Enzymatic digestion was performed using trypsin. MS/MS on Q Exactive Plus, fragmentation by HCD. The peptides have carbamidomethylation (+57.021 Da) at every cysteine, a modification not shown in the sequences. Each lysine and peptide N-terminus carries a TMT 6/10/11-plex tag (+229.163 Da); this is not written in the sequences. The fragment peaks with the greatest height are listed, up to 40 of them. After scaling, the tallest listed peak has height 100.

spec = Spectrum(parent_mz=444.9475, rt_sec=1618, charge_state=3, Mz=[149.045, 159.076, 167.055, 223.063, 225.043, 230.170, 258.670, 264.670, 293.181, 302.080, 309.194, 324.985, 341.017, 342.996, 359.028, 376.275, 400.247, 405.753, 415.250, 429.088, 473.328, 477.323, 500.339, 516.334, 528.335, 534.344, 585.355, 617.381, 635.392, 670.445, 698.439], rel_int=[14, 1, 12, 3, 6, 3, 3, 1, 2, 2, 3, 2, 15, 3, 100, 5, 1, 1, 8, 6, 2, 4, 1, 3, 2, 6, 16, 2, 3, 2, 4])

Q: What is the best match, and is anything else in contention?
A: GQLGLTGTK
Match confidence: 99%

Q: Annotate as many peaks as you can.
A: 230.170 whole tag | 258.670 y3-H2O^2 | 309.194 y4-H2O^2 | 376.275 y1 | 415.250 b2 | 477.323 y2 | 500.339 a3 | 516.334 y3-H2O | 528.335 b3 | 534.344 y3 | 585.355 b4 | 617.381 y4-H2O | 635.392 y4 | 670.445 a5 | 698.439 b5